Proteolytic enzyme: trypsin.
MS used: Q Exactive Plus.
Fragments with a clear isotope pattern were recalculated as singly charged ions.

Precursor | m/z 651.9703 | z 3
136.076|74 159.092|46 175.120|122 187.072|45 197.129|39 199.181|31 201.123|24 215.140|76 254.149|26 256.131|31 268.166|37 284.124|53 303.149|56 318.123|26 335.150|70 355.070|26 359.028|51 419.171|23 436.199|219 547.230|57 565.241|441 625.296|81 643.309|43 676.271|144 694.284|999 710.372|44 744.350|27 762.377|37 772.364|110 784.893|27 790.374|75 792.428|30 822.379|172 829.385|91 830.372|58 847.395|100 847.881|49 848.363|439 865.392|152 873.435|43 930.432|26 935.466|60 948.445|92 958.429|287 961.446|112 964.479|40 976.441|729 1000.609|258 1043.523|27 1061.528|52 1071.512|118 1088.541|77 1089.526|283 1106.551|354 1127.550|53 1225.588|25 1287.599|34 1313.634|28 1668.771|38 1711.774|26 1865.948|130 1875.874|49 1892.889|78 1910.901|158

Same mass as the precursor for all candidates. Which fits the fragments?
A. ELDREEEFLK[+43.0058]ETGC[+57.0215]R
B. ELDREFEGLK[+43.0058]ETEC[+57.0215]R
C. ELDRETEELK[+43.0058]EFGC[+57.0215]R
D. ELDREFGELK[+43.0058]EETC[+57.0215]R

D. Compare the matched b and y ions: 4 for A, 10 for B, 5 for C and 12 for D.

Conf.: 90%
Peak labels: 694.28 -> y5 | 976.44 -> b8 | 565.24 -> y4 | 848.36 -> y6-17 | 958.43 -> b8-18 | 1089.53 -> b9 | 436.20 -> y3 | 865.39 -> y6 | 676.27 -> y5-18 | 175.12 -> y1 | 1071.51 -> b9-18 | 961.45 -> y7-17 | 772.36 -> b6-18 | 847.40 -> b7 | 948.45 -> a8 | 829.39 -> b7-18 | 625.30 -> b5-18 | 215.14 -> a2 | 790.37 -> b6 | 335.15 -> y2 | 830.37 -> b7-17 | 547.23 -> y4-18 | 1061.53 -> a9 | 847.88 -> y13-17^2+ | 187.07 -> internal GE | 643.31 -> b5 | 762.38 -> a6 | 318.12 -> y2-17 | 1711.77 -> y13 | 419.17 -> y3-17